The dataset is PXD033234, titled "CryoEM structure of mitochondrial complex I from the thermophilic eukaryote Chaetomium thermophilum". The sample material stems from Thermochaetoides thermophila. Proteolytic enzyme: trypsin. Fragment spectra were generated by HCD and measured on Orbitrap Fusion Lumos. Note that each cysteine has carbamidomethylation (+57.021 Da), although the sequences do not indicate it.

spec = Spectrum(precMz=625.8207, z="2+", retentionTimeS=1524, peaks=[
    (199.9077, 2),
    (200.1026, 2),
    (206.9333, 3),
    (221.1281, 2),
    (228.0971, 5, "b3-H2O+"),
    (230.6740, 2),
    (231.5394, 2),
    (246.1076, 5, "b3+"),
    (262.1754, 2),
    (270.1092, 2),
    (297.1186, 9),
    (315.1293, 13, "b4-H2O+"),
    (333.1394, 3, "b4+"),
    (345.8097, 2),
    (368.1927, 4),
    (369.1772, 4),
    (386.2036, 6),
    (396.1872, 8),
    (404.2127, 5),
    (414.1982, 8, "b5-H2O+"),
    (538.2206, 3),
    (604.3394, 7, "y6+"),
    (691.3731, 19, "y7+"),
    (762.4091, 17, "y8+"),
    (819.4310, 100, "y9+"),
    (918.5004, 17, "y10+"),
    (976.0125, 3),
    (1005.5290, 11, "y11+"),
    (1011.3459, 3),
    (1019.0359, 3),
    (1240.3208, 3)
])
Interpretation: SGTSVGASSSALAR (90%)
PTMs: none
Precursor mass error: +0.5 ppm
Share of listed intensity explained: 74%
Cleavages seen: 6 of 13
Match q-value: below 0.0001
Taxon: Chaetomium thermophilum
Stretches of unproven order: S1-T3, S9-R14